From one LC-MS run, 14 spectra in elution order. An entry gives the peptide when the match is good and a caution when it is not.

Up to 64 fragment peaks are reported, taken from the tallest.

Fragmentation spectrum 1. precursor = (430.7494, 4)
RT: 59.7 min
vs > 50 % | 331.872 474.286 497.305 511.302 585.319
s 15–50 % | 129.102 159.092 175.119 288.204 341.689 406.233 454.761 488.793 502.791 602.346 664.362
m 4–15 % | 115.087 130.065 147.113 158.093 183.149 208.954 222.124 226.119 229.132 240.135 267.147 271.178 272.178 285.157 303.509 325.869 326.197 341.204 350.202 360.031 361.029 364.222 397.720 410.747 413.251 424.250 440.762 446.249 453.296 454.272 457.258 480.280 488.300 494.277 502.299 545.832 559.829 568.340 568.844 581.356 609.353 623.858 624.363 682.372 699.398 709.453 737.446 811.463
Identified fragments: 129.102 a1, 158.093 y1-17, 159.092 immonium W, 175.119 y1, 226.119 int. PQ, 229.132 y3-17(2+), 267.147 b2-18, 271.178 y2-17, 285.157 b2, 288.204 y2, 303.509 b7(3+), 341.204 b8(3+), 341.689 y5-17(2+), 350.202 y5(2+), 397.720 b6-17(2+), 406.233 b6(2+), 413.251 b3, 446.249 b7-17(2+), 454.761 b7(2+), 457.258 y3-17, 474.286 y3, 502.299 b8-18(2+), 502.791 b8-17(2+), 511.302 b8(2+), 559.829 b9(2+), 585.319 y4-17, 602.346 y4, 623.858 b10(2+), 624.363 b10(2+)+i, 682.372 y5-17, 699.398 y5, 811.463 b6
Possible sequences:
  [Formyl]-KQKQNRPIPQWIR [probable]

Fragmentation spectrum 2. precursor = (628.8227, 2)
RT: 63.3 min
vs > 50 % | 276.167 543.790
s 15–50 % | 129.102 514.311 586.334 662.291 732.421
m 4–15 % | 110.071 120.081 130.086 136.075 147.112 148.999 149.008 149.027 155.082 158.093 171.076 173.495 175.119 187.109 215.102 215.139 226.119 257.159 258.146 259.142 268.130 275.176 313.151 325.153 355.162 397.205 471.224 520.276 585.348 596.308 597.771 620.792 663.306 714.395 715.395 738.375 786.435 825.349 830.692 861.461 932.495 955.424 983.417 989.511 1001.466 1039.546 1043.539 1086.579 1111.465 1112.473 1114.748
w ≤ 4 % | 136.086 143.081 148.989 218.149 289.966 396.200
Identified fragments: 120.081 immonium F, 143.081 a2, 158.093 y1-17, 171.076 b2, 175.119 y1, 226.119 int. APG, 268.130 b3, 325.153 b4, 355.162 int. PGAE, 514.311 y4, 543.790 y10(2+), 585.348 y5, 715.395 y6-17, 732.421 y6, 861.461 y7, 932.495 y8, 989.511 y9, 1086.579 y10
Possible sequences:
  [Formyl]-AAPGAEFAPNKR [probable]

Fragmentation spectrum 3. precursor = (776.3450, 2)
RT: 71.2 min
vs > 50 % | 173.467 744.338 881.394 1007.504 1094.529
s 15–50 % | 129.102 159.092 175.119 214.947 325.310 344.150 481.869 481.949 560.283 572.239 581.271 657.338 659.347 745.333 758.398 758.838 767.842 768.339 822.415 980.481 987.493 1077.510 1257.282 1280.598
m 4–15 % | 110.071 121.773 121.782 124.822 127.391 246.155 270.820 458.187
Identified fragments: 110.071 immonium H, 175.119 y1, 344.150 b3, 458.187 b4, 572.239 b5, 581.271 y4, 744.338 y5, 767.842 precursor-17(2+), 768.339 precursor-17(2+)+i, 881.394 y6, 980.481 y7, 1094.529 y8
Possible sequences:
  [Formyl]-DVTNNVHYENYR [probable]

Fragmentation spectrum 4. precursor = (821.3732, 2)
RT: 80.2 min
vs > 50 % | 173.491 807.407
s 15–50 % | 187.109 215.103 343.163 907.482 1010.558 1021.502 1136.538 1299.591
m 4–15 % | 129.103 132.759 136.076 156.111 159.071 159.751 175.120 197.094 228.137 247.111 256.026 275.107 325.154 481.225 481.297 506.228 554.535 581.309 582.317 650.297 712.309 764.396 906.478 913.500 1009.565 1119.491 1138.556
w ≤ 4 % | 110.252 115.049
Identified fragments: 136.076 immonium Y, 175.120 y1, 187.109 a2, 197.094 b2-18, 215.103 b2, 228.137 int. VQ, 325.154 b3-18, 343.163 b3, 506.228 b4, 581.309 y4, 650.297 y10(2+), 807.407 y6, 906.478 y7, 907.482 y7+i, 1021.502 y8, 1119.491 y9-17, 1136.538 y9, 1299.591 y10
Possible sequences:
  [Formyl]-SVQYDDVPEYKDR [likely]
  S[Formyl]VQYDDVPEYKDR [unlikely]
Localization is not certain.

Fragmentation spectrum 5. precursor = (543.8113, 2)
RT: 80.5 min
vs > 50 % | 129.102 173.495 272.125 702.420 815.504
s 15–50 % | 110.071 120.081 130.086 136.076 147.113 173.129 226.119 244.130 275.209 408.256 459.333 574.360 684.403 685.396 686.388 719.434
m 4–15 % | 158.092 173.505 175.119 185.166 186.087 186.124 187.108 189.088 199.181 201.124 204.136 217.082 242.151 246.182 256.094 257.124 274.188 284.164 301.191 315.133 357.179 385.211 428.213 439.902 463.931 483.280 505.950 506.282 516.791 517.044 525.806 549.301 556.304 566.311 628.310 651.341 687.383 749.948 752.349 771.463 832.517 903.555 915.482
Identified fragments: 129.102 y1-18, 130.086 y1-17, 147.113 y1, 242.151 int. IQ, 244.130 a3, 272.125 b3, 275.209 y2, 315.133 int. QDA, 357.179 int. IQD, 385.211 b4, 408.256 y7(2+), 459.333 y4, 574.360 y5, 684.403 y6-18, 685.396 y6-17, 702.420 y6, 815.504 y7
Possible sequences:
  [Formyl]-SGVIQDALKK [probable]

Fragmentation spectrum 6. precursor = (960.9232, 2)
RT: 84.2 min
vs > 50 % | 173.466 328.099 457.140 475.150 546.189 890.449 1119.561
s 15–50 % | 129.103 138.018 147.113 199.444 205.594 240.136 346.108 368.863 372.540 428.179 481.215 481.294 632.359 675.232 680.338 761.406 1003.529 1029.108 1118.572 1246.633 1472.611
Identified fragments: 129.103 y1-18, 147.113 y1, 328.099 b3-18, 346.108 b3, 457.140 b4-18, 475.150 b4, 546.189 b5, 632.359 y5, 675.232 b6, 761.406 y6, 890.449 y7, 1003.529 y8, 1118.572 y9, 1246.633 y10
Possible sequences:
  C[Carboxymethyl]T[Dehydrated]TEAEQDIEEEKVEK [possible]
  C[Carboxymethyl]TT[Dehydrated]EAEQDIEEEKVEK [possible]
Localization is not certain.

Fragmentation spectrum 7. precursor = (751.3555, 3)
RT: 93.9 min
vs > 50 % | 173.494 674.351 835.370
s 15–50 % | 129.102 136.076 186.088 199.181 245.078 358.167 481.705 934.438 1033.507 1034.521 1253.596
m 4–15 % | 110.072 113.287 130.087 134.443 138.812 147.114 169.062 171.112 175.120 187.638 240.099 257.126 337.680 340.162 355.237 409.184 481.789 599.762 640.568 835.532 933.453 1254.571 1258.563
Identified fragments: 136.076 immonium Y, 169.062 b2-17, 171.112 int. GL, 175.120 y1, 186.088 b2, 240.099 b3-17, 257.126 b3, 337.680 y5(2+), 340.162 b4-18, 358.167 b4, 409.184 y6-18(2+), 674.351 y5, 835.370 y6, 934.438 y7, 1033.507 y8, 1253.596 y10
Possible sequences:
  ANATVDGLEQGYVVC[Carboxymethyl]PSEK[Carboxymethyl]R [unlikely]

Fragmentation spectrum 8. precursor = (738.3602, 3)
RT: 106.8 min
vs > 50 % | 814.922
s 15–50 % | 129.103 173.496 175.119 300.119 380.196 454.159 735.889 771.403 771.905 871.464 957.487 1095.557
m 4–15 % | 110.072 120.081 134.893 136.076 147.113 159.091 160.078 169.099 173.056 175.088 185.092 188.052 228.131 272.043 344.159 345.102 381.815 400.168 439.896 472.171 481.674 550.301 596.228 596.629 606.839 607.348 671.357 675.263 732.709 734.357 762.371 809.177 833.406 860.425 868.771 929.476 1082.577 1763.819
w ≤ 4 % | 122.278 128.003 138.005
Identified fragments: 173.056 int. GD, 175.119 y1, 185.092 b2, 300.119 b3, 454.159 b5-18, 472.171 b5, 550.301 y9(2+), 606.839 y10(2+), 671.357 y11(2+), 735.889 y12(2+), 771.403 y13(2+), 771.905 y13(2+)+i, 814.922 y14(2+), 871.464 y15(2+), 957.487 y17(2+), 1082.577 y9-17
Possible sequences:
  [Formyl]-VGDGDLSAEEIPENEVSLRR [probable]

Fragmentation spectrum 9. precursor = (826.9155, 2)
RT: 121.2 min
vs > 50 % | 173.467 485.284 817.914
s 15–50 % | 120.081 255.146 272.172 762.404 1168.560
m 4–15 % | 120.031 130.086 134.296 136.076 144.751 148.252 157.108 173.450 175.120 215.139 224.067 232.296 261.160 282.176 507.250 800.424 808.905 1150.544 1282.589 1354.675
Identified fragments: 120.081 immonium F, 157.108 y1-18, 175.120 y1, 215.139 a2, 255.146 y2-17, 272.172 y2, 485.284 y4, 762.404 y13(2+), 817.914 precursor-18(2+), 1150.544 b10-18, 1168.560 b10, 1282.589 b11
Possible sequences:
  ELLEQISAFDNVPR and a sodium ion in place of a proton (+21.982 Da), position not fixed by the fragments [unlikely]

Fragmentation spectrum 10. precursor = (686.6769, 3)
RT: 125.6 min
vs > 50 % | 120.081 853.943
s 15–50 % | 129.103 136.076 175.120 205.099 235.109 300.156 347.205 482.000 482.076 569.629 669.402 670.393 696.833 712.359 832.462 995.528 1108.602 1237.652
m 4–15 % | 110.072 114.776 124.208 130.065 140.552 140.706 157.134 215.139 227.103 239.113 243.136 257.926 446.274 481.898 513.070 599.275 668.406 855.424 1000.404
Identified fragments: 120.081 immonium F, 136.076 immonium Y, 175.120 y1, 205.099 b2, 215.139 int. EL-28, 227.103 int. PE, 235.109 int. YA, 243.136 int. EL, 347.205 y3, 446.274 y4, 569.629 y15(3+), 599.275 int. PEGSVE, 832.462 y7, 853.943 y15(2+), 995.528 y8, 1108.602 y9, 1237.652 y10
Possible sequences:
  FGFPEGSVELYAEK[Carboxymethyl]VATR [likely]

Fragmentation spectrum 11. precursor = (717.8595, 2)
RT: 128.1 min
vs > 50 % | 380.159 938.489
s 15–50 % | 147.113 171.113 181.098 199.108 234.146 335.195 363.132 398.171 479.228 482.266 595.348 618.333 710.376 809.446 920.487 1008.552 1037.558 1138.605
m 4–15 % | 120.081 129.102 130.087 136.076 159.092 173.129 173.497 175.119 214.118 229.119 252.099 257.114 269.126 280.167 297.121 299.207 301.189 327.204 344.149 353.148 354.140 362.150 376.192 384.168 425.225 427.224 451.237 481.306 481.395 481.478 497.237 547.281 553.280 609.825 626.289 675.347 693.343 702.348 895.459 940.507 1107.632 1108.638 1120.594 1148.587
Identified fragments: 120.081 immonium F, 129.102 y1-18, 130.087 y1-17, 147.113 y1, 171.113 int. PT-28, 181.098 int. PT-18, 199.108 int. PT, 229.119 int. VE, 234.146 y2, 269.126 a3, 297.121 b3, 335.195 y3, 344.149 int. EVD, 376.192 int. DLF, 380.159 b4-18, 398.171 b4, 427.224 int. PTVE, 479.228 b5-18, 482.266 y4, 497.237 b5, 595.348 y5, 609.825 y11-17(2+), 618.333 y11(2+), 693.343 y6-17, 710.376 y6, 809.446 y7, 938.489 y8, 1037.558 y9, 1120.594 y10-18, 1138.605 y10
Possible sequences:
  [Formyl]-GNPTVEVDLFTSK [probable]

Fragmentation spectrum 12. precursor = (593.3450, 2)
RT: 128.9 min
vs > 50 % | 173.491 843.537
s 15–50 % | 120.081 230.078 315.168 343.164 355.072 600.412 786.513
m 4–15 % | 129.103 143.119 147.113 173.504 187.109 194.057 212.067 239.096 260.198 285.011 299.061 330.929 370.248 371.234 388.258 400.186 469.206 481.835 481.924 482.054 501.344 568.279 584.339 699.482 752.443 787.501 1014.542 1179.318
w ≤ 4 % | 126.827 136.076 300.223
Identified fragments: 129.103 y1-18, 147.113 y1, 187.109 int. SV, 212.067 b2-18, 230.078 b2, 260.198 y2, 315.168 a3, 343.164 b3, 370.248 y3-18, 371.234 y3-17, 388.258 y3, 400.186 b4, 469.206 b5-18, 501.344 y4, 568.279 b6-18, 584.339 precursor-18(2+), 600.412 y5, 699.482 y6, 786.513 y7, 843.537 y8
Possible sequences:
  [Formyl]-SNLGSVVLQLK [probable]

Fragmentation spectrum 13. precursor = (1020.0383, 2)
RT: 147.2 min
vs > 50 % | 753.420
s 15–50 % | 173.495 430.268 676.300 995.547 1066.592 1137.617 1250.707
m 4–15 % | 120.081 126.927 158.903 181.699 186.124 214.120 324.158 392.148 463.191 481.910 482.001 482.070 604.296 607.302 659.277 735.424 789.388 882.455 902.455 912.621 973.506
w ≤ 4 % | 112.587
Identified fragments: 120.081 immonium F, 186.124 a2, 214.120 b2, 324.158 int. EPP, 392.148 int. FDE, 430.268 y3, 659.277 b6-17, 676.300 b6, 753.420 y6, 789.388 b7, 882.455 y7, 902.455 b8, 973.506 b9, 995.547 y8, 1066.592 y9, 1137.617 y10, 1250.707 y11
Possible sequences:
  NVFDEAILAALEPPEPK[Carboxymethyl]K [likely]

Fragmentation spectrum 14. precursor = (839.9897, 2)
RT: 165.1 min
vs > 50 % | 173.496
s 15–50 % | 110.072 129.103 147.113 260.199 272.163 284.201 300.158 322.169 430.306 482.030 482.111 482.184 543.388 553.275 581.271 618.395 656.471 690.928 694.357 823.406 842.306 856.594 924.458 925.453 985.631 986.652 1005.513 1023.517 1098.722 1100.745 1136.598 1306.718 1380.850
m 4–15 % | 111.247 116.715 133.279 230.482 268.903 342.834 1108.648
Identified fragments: 110.072 immonium H, 129.103 y1-18, 147.113 y1, 260.199 y2, 272.163 a3, 284.201 int. ILG, 300.158 b3, 430.306 y4, 543.388 y5, 553.275 a6, 581.271 b6, 618.395 y11(2+), 656.471 y6, 694.357 b7, 823.406 b8, 856.594 y8, 924.458 b9, 925.453 b9+i, 985.631 y9, 1005.513 b10-18, 1023.517 b10, 1098.722 y10, 1136.598 b11, 1306.718 b13
Possible sequences:
  [Formyl]-SALSGHLETVILGLLK [likely]
  S[Formyl]ALSGHLETVILGLLK [unlikely]
  SALS[Formyl]GHLETVILGLLK [unlikely]
Localization is not certain.

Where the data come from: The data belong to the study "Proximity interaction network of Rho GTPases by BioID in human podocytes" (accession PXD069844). Derived from Homo sapiens. Sample conditions: material: immortalized podocytes, streptavidin pulldown; treatment: BioID bait Cdc42; genotype: wild type. Enzymatic digestion was performed using trypsin. Instrument = Orbitrap Fusion.